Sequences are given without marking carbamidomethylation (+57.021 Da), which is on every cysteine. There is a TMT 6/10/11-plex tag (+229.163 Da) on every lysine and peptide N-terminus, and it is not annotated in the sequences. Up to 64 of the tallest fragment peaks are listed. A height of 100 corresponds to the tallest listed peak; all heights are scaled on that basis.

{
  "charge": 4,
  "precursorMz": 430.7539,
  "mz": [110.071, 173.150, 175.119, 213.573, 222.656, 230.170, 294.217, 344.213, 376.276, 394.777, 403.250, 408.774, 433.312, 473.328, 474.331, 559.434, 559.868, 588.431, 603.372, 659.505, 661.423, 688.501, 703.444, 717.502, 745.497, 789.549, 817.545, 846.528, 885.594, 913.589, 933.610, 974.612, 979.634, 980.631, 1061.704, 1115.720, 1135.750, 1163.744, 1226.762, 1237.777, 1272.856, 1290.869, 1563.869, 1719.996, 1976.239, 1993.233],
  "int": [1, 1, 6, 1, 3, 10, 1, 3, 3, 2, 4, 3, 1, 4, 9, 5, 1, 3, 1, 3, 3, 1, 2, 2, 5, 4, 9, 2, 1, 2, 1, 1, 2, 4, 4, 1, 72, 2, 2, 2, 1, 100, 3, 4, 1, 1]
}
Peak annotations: 175.119 = y1+ +R | 222.656 = y3++ +IR | 846.528 = b3+ +VCK | 1719.996 = prec+ | 230.170 = whole tag
ID: VCKETAEIRR [0.90]
Mods: only the fixed ones | Organism: Homo sapiens | Neutral mass: 1718.986 Da | Residues the ladder does not order: V1-K3, E4-E7, I8-R9

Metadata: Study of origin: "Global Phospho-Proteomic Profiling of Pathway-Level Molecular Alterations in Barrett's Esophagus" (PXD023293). This one is from Homo sapiens. Conditions of this sample: material: esophageal biopsy; multiplexed: Barrett's esophagus, paired adjacent normal and non-Barrett's control biopsies. Enzyme: trypsin. Acquisition was done on Q Exactive HF-X. The software merged each recognised isotope cluster into one peak at charge 1.